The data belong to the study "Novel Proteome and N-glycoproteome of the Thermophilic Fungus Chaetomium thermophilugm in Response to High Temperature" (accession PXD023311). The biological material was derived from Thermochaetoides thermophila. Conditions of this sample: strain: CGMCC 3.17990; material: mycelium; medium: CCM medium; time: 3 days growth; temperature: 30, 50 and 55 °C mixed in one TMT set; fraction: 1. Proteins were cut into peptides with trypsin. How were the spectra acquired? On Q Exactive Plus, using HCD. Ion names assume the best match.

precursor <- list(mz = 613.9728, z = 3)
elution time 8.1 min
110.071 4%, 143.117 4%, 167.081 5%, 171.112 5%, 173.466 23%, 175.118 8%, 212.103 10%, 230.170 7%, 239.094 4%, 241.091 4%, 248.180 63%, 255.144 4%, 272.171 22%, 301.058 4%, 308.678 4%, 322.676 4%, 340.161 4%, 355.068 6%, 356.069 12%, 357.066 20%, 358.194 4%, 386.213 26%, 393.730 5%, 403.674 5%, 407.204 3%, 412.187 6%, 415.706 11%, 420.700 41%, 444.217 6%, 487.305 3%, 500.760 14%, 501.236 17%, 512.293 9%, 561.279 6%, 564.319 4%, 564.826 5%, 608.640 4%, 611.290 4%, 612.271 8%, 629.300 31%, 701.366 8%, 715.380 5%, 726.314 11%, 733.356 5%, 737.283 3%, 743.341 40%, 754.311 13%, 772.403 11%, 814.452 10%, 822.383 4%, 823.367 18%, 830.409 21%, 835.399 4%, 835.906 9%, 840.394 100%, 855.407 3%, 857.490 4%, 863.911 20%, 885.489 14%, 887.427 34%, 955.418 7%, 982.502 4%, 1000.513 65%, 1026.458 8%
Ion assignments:
ion	m/z
y1	175.12
y2	272.17
y3	386.21
y4	501.24
y5	629.30
y6	743.34
y7	840.39
y7^2	420.70
y8	955.42
y9	1026.46
b6	814.45
b7	885.49
b8	1000.51
y2-NH3	255.14
y5-H2O	611.29
y5-NH3	612.27
y6-NH3	726.31
y7-H2O	822.38
y7-NH3	823.37
y7-NH3^2	412.19
b8-H2O	982.50
a7	857.49
PN internal	212.10
PNQ internal	340.16
tag ion	230.17
Rank 1: [TMT6plex]-LGPSTEADPNQDNPR, probability 0.99
Modified residues: a TMT 6/10/11-plex tag on the N-terminus
Matched intensity: 56%
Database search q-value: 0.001
Taxon: Chaetomium thermophilum
Precursor neutral mass: 1838.897 Da
Residues the ladder does not order: L1-E6